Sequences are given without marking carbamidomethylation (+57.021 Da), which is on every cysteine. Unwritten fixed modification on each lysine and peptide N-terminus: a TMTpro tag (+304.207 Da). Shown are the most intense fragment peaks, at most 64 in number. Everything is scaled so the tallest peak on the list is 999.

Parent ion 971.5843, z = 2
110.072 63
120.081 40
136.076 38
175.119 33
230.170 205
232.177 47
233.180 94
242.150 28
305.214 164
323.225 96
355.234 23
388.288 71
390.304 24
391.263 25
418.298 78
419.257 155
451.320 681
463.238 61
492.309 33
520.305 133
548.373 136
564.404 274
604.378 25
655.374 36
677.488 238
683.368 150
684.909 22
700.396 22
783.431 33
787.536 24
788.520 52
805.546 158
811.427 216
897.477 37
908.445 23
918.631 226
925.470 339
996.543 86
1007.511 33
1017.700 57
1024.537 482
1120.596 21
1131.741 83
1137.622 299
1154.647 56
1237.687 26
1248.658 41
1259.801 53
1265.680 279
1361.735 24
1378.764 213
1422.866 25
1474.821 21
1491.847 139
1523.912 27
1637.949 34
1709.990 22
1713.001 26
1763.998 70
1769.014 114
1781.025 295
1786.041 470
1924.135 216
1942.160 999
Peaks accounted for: 451.320: y1 +K, 564.404: y2 +I, 677.488: y3 +L, 805.546: y4 +Q, 918.631: y5 +L, 1017.700: y6 +V, 1131.741: y7 +N, 1259.801: y8 +Q, 1422.866: y9 +Y, 1523.912: y10 +T, 419.257: b1 +N, 520.305: b2 +T, 683.368: b3 +Y, 811.427: b4 +Q, 925.470: b5 +N, 1024.537: b6 +V, 1137.622: b7 +L, 1265.680: b8 +Q, 1378.764: b9 +L, 1491.847: b10 +I, 787.536: y4-H2O, 788.520: y4-NH3, 908.445: b5-NH3, 1007.511: b6-NH3, 1120.596: b7-NH3, 1248.658: b8-NH3, 1361.735: b9-NH3, 1474.821: b10-NH3, 391.263: a1, 492.309: a2, 655.374: a3, 783.431: a4, 897.477: a5, 996.543: a6, 1237.687: a8, 1942.160: precursor, 242.150: int. LQ, 355.234: int. LQL, 136.076: immonium Y, 305.214: whole tag
Peptide: NTYQNVLQLIK [0.99]
Modified residues: only the fixed ones; Chemical formula: C76[13C]14H150N18[15N]4O24; Calculated monoisotopic mass: 1941.1544 Da; Mass error: -0.2 ppm; Intensity explained: 72%; Bond coverage: 10 of 10; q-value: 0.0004; Source protein: Vacuolar protein sorting-associated protein 13A isoform X1 (VPS13A, A0A9F2R6T9); Residues: 986-996; Species: Python bivittatus

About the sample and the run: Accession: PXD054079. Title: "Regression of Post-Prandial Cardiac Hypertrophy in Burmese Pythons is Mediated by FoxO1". Taxon: Python bivittatus. The proteins underwent trypsin digestion. Instrument of acquisition: Q Exactive HF-X. Multiply charged fragments may be listed at their singly charged m/z, since the data were charge-deconvoluted.